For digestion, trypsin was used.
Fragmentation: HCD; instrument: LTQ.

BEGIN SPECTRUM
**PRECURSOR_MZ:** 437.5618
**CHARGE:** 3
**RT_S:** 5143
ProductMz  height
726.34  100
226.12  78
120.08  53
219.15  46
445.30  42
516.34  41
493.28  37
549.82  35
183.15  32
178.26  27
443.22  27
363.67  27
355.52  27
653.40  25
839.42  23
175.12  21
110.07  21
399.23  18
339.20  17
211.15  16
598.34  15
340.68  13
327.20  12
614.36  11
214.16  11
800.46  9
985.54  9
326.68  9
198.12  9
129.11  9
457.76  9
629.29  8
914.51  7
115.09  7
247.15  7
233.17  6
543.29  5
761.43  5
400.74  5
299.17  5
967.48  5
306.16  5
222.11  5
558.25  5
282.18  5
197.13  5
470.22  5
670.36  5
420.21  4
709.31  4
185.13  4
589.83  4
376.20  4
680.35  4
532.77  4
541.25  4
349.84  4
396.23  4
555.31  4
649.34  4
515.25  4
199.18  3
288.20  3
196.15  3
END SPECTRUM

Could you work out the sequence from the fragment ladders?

The neutral mass of the precursor (m/z 437.5618, 3+) is 1309.664 Da.

The y series goes from the C-terminus, and its starting value is water plus a proton (19.018):
y1 175.12: +156.10 = R
y2 306.16: +131.04 = M
y3 443.22: +137.06 = H
y4 558.25: +115.03 = D
y5 629.29: +71.04 = A
y6 726.34: +97.05 = P
y7 839.42: +113.08 = L/I
y8 967.48: +128.06 = Q
Delta mass, final y ion to intact peptide (MH+): 343.19 = an unresolved gap

These steps get as far as [343.19 Da]QLPADHMR, leaving the gaps open. I and L are not distinguished.

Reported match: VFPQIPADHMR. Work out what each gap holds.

Gap 343.19 -> VFP (343.190)
Total: 1309.660 Da calculated, 1309.664 Da from the precursor.

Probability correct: 99%
Labelled peaks:
ion	m/z
imm(H)	110.07
imm(F)	120.08
y1+	175.12
a2+	219.15
y3++	222.11
b2+	247.15
internal IPA	282.18
y2+	306.16
internal PQI	339.20
y9+++	355.52
y6++	363.67
y7++	420.21
y3+	443.22
y9++	532.77
y4+	558.25
y5+	629.29
y6-NH3+	709.31
y6+	726.34
y7+	839.42
y8+	967.48